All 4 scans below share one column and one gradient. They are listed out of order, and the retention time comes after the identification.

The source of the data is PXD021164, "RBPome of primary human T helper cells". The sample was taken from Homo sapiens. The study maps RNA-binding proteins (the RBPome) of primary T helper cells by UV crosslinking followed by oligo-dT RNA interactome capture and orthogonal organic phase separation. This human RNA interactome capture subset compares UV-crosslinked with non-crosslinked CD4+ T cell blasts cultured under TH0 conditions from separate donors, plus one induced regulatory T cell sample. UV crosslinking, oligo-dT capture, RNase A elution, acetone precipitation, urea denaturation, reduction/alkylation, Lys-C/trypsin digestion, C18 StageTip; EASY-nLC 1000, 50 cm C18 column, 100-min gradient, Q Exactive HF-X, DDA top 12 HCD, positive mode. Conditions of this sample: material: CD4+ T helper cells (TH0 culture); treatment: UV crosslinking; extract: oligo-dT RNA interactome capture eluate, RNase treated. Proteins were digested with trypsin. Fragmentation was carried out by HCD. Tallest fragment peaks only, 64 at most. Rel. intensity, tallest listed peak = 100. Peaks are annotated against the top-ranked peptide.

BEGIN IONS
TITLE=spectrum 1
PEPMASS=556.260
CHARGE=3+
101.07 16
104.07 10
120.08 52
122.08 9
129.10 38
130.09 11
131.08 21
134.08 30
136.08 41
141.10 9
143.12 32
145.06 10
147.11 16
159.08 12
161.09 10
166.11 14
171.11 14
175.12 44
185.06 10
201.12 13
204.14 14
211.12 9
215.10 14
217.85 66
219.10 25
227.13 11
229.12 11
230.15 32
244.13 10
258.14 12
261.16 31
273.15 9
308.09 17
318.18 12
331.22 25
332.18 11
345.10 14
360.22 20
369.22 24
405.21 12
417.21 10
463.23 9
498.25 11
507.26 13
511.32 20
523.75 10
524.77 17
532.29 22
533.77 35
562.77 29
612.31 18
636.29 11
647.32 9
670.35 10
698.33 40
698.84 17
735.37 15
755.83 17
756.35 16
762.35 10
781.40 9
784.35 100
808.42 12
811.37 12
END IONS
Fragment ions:
y13²⁺: 784.35
immonium F: 120.08
y1: 175.12
y11²⁺: 698.33
a2: 129.10
y9²⁺: 562.77
y2: 331.22
y10²⁺: 612.31
y12²⁺: 755.83
int GDD[+57.0215]: 345.10
y2²⁺: 166.11
y8²⁺: 498.25
a3: 244.13
Proposed peptides:
1. VGDD[+57.0215]VEFEVSSDRR | very likely
Retention time: 60.1 min

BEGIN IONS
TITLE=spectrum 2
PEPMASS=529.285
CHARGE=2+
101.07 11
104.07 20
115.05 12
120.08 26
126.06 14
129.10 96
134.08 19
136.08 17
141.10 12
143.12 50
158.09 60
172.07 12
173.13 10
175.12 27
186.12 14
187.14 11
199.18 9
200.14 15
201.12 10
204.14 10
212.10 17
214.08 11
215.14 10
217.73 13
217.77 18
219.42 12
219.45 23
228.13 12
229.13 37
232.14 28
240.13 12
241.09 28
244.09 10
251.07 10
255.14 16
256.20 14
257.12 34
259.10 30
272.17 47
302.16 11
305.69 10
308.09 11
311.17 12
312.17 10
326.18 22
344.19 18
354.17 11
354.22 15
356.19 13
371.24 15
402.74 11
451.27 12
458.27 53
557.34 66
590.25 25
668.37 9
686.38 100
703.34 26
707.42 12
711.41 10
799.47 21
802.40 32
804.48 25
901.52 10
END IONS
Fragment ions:
y6: 686.38
y5: 557.34
y1-NH3: 158.09
y4: 458.27
y2: 272.17
b4: 259.10
b4-H2O: 241.09
y1: 175.12
y7: 799.47
y2-NH3: 255.14
y3-NH3: 354.22
y3: 371.24
b3: 172.07
b2: 115.05
b5-H2O: 354.17
y6-H2O: 668.37
Proposed peptides:
1. GGGSIEVSVPR | near certain
Retention time: 59.8 min

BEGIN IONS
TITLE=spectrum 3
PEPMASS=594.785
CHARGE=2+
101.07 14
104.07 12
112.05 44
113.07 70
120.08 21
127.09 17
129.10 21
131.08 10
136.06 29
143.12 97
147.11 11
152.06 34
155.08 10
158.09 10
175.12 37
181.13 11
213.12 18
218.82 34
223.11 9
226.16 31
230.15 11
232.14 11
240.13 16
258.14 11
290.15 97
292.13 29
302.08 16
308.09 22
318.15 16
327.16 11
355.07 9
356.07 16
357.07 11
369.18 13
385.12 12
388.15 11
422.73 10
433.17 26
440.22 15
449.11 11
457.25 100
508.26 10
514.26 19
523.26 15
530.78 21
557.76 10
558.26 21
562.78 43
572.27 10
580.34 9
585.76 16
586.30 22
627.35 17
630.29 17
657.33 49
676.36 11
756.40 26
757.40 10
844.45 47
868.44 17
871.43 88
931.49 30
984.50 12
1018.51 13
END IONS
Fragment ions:
y4: 457.25
a2: 290.15
y8: 871.43
y6: 657.33
y1: 175.12
y7: 756.40
b3: 433.17
y5: 586.30
b2: 318.15
y4-NH3: 440.22
immonium Q: 101.07
b3-CH4SO: 369.18
y9: 984.50
y1-NH3: 158.09
Proposed peptides:
1. [+57.0215]-M[+15.9949]IDVAEPGQR | very likely
Retention time: 47.4 min

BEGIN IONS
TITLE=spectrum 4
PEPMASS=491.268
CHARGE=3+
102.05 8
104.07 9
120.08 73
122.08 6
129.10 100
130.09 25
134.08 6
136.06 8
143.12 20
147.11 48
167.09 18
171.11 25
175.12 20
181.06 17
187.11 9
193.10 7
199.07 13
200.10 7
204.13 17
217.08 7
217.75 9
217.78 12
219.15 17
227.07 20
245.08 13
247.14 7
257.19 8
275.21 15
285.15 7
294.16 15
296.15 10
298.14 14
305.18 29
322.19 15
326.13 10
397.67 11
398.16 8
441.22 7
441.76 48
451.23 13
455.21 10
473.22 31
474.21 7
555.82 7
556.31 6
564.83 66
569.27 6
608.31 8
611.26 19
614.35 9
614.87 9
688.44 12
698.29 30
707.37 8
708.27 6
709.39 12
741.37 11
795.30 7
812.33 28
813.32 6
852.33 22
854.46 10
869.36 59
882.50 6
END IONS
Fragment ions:
y1-H2O: 129.10
immonium F: 120.08
y9²⁺: 564.83
y1: 147.11
y7²⁺: 441.76
y1-NH3: 130.09
b2-H2O: 227.07
y2: 275.21
b2: 245.08
y6: 688.44
b3-H2O: 326.13
a1: 102.05
y2-H2O: 257.19
a2: 217.08
y9-NH3²⁺: 556.31
Proposed peptides:
1. EDVFVH[+57.0215]QTAIKK | very likely
Retention time: 43.0 min